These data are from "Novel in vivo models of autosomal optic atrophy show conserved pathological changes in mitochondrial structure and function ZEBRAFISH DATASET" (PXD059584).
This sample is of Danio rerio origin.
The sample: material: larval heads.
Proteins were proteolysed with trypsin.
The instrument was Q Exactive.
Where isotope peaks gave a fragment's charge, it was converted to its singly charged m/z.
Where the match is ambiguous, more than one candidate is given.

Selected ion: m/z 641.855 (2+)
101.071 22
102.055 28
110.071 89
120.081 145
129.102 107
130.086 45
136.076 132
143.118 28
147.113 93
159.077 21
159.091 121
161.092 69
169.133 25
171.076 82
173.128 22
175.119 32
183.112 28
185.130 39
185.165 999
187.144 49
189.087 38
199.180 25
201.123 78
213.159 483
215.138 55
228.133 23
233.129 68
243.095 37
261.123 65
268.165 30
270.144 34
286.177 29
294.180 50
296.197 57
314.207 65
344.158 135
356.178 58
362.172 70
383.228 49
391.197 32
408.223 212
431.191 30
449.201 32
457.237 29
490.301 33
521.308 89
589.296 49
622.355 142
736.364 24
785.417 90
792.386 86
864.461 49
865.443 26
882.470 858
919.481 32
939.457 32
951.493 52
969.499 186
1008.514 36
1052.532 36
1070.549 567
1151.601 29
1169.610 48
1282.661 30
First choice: IVTSPYTINFK (prob. 0.99)
Elemental formula: C61H95N13O17
Calculated monoisotopic mass: 1281.6969 Da
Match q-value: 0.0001
Organism: Danio rerio
Measured neutral mass: 1281.695 Da
Peak labels:
120.08: immonium F
129.10: y(1)-H2O
130.09: y(1)-NH3
136.08: immonium Y
147.11: y(1)
161.09: TS-CO internal
171.08: TS-H2O internal
173.13: VT-CO internal
183.11: VT-H2O internal
185.17: a(2)
187.14: TI-CO internal
189.09: TS internal
201.12: VT internal
213.16: b(2)
215.14: TI internal
228.13: IN internal
233.13: PY-CO internal
261.12: PY internal
294.18: y(2)
296.20: b(3)-H2O
314.21: b(3)
344.16: PYT-H2O internal
362.17: PYT internal
383.23: b(4)-H2O
391.20: y(3)-NH3
408.22: y(3)
449.20: TSPY internal
521.31: y(4)
589.30: PYTIN internal
622.36: y(5)
736.36: PYTINF internal
785.42: y(6)
864.46: y(7)-H2O
865.44: y(7)-NH3
882.47: y(7)
951.49: y(8)-H2O
969.50: y(8)
1052.53: y(9)-H2O
1070.55: y(9)
1151.60: y(10)-H2O
1169.61: y(10)